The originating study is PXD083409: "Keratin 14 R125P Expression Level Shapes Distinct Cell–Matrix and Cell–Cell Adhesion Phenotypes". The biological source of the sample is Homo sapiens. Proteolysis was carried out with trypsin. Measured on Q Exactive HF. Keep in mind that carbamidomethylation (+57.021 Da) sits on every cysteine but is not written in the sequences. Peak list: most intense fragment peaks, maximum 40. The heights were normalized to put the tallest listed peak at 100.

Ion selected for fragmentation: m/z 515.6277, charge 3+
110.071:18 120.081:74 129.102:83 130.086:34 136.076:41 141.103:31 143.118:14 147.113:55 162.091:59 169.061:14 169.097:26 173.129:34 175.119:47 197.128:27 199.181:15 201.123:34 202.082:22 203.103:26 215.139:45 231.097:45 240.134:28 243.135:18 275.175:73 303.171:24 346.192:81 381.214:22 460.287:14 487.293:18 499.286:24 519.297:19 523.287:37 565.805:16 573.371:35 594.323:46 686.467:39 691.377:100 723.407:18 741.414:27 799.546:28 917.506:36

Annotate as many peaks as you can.
691.38,y7
129.10,y1-H2O
346.19,y7++
120.08,imm(F)
147.11,y1
594.32,y6
215.14,a2
523.29,y5
130.09,y1-NH3
240.13,int. PAA
741.41,b7
381.21,y3
723.41,b7-H2O
243.14,b2

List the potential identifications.
ELKEALGIPAAASFK
ID confidence: confident

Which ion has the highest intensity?
Assignment for m/z 691.377: y7, i.e. the last 7 residues (PAAASFK), charge 1+.

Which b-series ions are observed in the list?
b2 and b7.

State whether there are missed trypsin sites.
n = 1; after K3.

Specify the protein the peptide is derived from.
Bifunctional purine biosynthesis protein ATIC (ATIC, P31939), residues 252 to 266.